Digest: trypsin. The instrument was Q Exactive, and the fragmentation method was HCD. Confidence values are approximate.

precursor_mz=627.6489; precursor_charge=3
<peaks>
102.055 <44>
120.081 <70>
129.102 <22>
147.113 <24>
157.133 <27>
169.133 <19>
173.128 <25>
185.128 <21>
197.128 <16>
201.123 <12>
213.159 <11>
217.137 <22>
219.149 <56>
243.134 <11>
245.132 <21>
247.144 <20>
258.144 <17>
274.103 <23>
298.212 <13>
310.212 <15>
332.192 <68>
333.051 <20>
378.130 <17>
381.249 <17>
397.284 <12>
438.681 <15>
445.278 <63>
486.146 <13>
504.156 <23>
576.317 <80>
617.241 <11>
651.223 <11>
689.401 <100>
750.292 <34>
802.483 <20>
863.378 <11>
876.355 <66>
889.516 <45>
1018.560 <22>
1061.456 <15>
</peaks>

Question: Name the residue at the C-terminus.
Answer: K = lysine.

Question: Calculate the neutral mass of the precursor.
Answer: 1879.925 Da, found by subtracting 1.00728 from the m/z and multiplying the difference by 3.

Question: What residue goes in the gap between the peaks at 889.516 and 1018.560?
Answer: They sit 129.044 apart, and that matches glutamate (E) (residue mass 129.043).

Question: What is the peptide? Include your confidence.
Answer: VFN[+0.9840]DSGEIESIIMLGQK, high

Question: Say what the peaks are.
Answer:
102.055  imm(E)
120.081  imm(F)
129.102  y1-H2O
147.113  y1
173.128  int(SI-CO)
201.123  int(SI)
217.137  int(IM-CO)
219.149  a2
243.134  int(EI)
245.132  int(IM)
247.144  b2
258.144  y2-NH3
274.103  int(SGE)
332.192  y3
378.130  int(FN[+0.9840]D)
445.278  y4
576.317  y5
689.401  y6
750.292  b7
802.483  y7
863.378  b8
889.516  y8
1018.560  y9

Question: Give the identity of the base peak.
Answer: It is y6 at m/z 689.401: the last 6 residues (IMLGQK), charge 1+.

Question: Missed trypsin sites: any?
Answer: Count: 0.

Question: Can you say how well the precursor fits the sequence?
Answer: Theoretical m/z 627.6485; mass error +0.6 ppm.